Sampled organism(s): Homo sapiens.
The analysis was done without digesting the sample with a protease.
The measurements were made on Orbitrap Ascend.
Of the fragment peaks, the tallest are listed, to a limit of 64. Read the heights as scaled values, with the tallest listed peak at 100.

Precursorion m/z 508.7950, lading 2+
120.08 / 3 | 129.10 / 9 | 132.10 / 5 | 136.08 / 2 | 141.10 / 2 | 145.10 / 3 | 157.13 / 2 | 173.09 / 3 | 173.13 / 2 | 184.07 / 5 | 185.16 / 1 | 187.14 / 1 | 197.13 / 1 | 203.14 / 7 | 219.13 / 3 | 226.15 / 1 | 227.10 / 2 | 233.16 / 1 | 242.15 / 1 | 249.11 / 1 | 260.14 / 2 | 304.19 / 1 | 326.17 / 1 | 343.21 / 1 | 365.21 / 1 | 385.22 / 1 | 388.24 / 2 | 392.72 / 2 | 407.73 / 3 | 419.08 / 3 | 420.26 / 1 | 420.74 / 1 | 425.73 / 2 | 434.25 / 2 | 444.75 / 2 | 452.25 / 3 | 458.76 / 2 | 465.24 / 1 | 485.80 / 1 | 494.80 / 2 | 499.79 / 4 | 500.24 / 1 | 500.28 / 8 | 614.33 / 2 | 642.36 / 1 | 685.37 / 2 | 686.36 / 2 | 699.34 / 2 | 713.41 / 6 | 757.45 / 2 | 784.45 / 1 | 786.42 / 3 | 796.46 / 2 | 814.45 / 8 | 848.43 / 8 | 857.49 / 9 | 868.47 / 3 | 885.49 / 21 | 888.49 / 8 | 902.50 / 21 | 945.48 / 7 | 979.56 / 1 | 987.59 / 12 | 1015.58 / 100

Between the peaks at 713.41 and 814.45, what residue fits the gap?
The step is 101.04; threonine (T) has residue mass 101.05 and matches it.

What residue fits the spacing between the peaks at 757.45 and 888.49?
The spacing of 131.04 matches methionine (M), whose residue mass is 131.04.

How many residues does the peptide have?
It contains 9 residues.

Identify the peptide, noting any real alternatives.
KMKPEVTAL
P(correct): 0.99

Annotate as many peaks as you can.
132.10: y1; 203.14: y2; 304.19: y3; 757.45: y7; 888.49: y8; 444.75: y8++; 260.14: b2; 388.24: b3; 614.33: b5; 713.41: b6; 814.45: b7; 407.73: b7++; 885.49: b8; 868.47: b8-NH3; 434.25: b8-H2O++; 857.49: a8; 499.79: precursor-H2O++; 500.28: precursor-NH3++; 326.17: internal-PEV

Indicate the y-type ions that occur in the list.
y1, y2, y3, y7 and y8.

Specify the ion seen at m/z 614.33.
At m/z 614.33 the ion is b5, which denotes the first 5 residues (KMKPE), charge 1+.

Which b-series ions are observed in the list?
b2, b3, b5, b6, b7 and b8.

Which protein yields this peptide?
Ethanolamine kinase 1 (ETNK1, Q9HBU6), residues 440 to 448.